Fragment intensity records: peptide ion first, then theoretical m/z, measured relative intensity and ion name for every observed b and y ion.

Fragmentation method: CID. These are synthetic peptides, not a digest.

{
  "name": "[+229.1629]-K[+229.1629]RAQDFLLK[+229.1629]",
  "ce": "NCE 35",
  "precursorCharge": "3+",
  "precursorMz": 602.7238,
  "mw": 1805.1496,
  "mz_array": [372.268, 376.276, 471.816, 489.360, 529.330, 587.428, 659.406, 715.948, 749.512, 864.539, 1057.652, 1063.635],
  "intensity_array": [20, 80, 30, 60, 999, 30, 60, 30, 380, 10, 20, 10],
  "annotation": ["b2^2", "y1", "b4^2", "y2", "b5^2", "b1", "b7^2", "b8^2", "y4", "y5", "b5", "y7"]
}

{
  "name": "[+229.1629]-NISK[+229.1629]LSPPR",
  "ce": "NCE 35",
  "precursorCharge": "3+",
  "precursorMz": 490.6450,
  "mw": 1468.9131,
  "mz_array": [175.119, 185.116, 272.172, 344.213, 369.224, 451.297, 456.257, 457.297, 463.803, 507.839, 544.329, 551.355, 563.861, 569.341, 599.882, 648.408],
  "intensity_array": [120, 20, 20, 140, 170, 430, 110, 140, 60, 549, 50, 999, 300, 290, 80, 290],
  "annotation": ["y1", "y3^2", "y2", "b1", "y3", "b4^2", "y4", "b2", "y6^2", "b5^2", "b3", "b6^2", "y8^2", "y5", "b7^2", "b8^2"]
}

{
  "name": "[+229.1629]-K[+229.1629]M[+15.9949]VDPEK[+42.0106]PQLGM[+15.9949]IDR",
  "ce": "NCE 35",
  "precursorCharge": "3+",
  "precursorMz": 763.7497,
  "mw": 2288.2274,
  "mz_array": [367.735, 403.230, 417.270, 473.245, 474.783, 558.298, 587.428, 607.287, 671.345, 672.883, 720.371, 721.410, 728.859, 734.464, 785.439, 833.532, 841.981, 870.492, 944.010, 945.482, 948.559, 1058.065, 1115.588, 1174.654, 1341.683, 1344.760],
  "intensity_array": [10, 20, 20, 50, 999, 10, 60, 30, 60, 250, 30, 739, 40, 30, 40, 60, 30, 10, 10, 140, 70, 90, 30, 10, 430, 60],
  "annotation": ["b2^2", "y3", "b3^2", "y8^2", "b4^2", "y9^2", "b1", "y5", "y11^2", "b7^2", "y6", "b8^2", "y12^2", "b2", "b9^2", "b3", "b10^2", "b11^2", "b12^2", "y8", "b4", "b14^2", "y9", "b6", "y11", "b7"]
}

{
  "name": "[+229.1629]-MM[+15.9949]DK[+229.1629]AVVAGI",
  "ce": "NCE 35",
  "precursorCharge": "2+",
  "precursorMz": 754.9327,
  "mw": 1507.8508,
  "mz_array": [260.160, 359.229, 361.211, 458.297, 508.246, 526.288, 529.334, 574.831, 575.822, 623.273, 625.356, 660.875, 689.385, 886.592, 980.531, 1001.619, 1051.568, 1148.655, 1150.636, 1249.705],
  "intensity_array": [10, 10, 30, 40, 20, 130, 80, 60, 470, 370, 999, 739, 529, 480, 10, 40, 20, 30, 50, 20],
  "annotation": ["y3", "y4", "b1", "y5", "b2", "b5^2", "y6", "y9^2", "b6^2", "b3", "b7^2", "b8^2", "b9^2", "y7", "b4", "y8", "b5", "y9", "b6", "b7"]
}

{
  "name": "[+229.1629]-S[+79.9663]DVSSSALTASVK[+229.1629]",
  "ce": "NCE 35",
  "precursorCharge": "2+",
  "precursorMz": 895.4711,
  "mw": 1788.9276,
  "mz_array": [376.276, 397.169, 459.795, 475.344, 503.311, 512.195, 546.827, 562.376, 590.343, 611.264, 633.413, 639.877, 697.390, 734.461, 785.328, 918.582, 943.397, 1005.614, 1056.481, 1092.646, 1157.529, 1179.678, 1228.566, 1278.747, 1315.598, 1393.774, 1414.666],
  "intensity_array": [999, 270, 50, 210, 30, 140, 40, 250, 20, 200, 300, 30, 150, 240, 100, 170, 40, 80, 200, 140, 90, 190, 130, 320, 90, 220, 180],
  "annotation": ["y1", "b1", "y7^2", "y2", "y8^2", "b2", "y9^2", "y3", "y10^2", "b3", "y4", "y11^2", "y12^2", "y5", "b5", "y7", "b7", "y8", "b8", "y9", "b9", "y10", "b10", "y11", "b11", "y12", "b12"]
}

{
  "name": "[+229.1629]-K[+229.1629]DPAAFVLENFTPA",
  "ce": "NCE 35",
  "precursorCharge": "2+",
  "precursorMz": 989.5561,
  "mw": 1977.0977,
  "mz_array": [587.428, 594.363, 650.905, 702.455, 715.426, 772.448, 845.982, 870.545, 896.506, 941.582, 945.032, 1088.651, 1187.719, 1276.657, 1300.803, 1429.846, 1690.957, 1792.005],
  "intensity_array": [20, 70, 80, 170, 160, 300, 450, 20, 999, 20, 10, 30, 50, 20, 30, 30, 10, 20],
  "annotation": ["b1", "b7^2", "b8^2", "b2", "b9^2", "b10^2", "b11^2", "b4", "b12^2", "b5", "b13^2", "b6", "b7", "y12", "b8", "b9", "b11", "b12"]
}

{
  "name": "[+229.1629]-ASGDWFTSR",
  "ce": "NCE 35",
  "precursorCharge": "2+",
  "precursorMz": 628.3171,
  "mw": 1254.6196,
  "mz_array": [301.207, 363.199, 388.239, 445.261, 510.267, 560.288, 696.346, 746.367, 811.373, 868.395, 893.435, 955.427, 994.483, 1081.515],
  "intensity_array": [50, 10, 20, 20, 20, 979, 999, 120, 10, 30, 130, 100, 70, 50],
  "annotation": ["b1", "y3", "b2", "b3", "y4", "b4", "y5", "b5", "y6", "y7", "b6", "y8", "b7", "b8"]
}

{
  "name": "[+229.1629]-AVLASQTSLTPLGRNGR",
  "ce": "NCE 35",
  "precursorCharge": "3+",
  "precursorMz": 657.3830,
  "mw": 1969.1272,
  "mz_array": [280.157, 301.207, 336.699, 346.183, 385.225, 400.276, 435.749, 492.291, 513.360, 535.807, 559.306, 584.397, 586.331, 650.360, 671.429, 672.390, 693.876, 729.395, 769.443, 785.937, 799.488, 812.983, 835.471, 870.004, 870.490, 898.515, 900.535, 983.574, 987.567, 1070.607, 1100.651, 1201.699],
  "intensity_array": [33, 333, 33, 166, 366, 599, 200, 166, 766, 200, 133, 999, 166, 100, 300, 100, 266, 566, 666, 599, 366, 166, 999, 433, 400, 766, 233, 67, 166, 33, 67, 200],
  "annotation": ["y5^2", "b1", "y6^2", "y3", "y7^2", "b2", "y8^2", "y9^2", "b3", "y10^2", "y5", "b4", "y11^2", "y12^2", "b5", "y6", "y13^2", "y14^2", "y7", "y15^2", "b6", "b14^2", "y16^2", "b15^2", "y8", "b16^2", "b7", "y9", "b8", "y10", "b9", "b10"]
}

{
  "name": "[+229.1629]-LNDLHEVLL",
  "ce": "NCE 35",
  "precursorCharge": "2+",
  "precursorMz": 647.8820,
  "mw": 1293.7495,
  "mz_array": [411.737, 476.258, 476.759, 525.793, 572.324, 582.335, 610.356, 685.408, 723.440, 822.467, 951.510, 952.510, 1050.578],
  "intensity_array": [100, 450, 400, 999, 160, 589, 10, 50, 50, 50, 40, 20, 10],
  "annotation": ["b5^2", "b6^2", "y8^2", "b7^2", "b3", "b8^2", "y5", "b4", "y6", "b5", "b6", "y8", "b7"]
}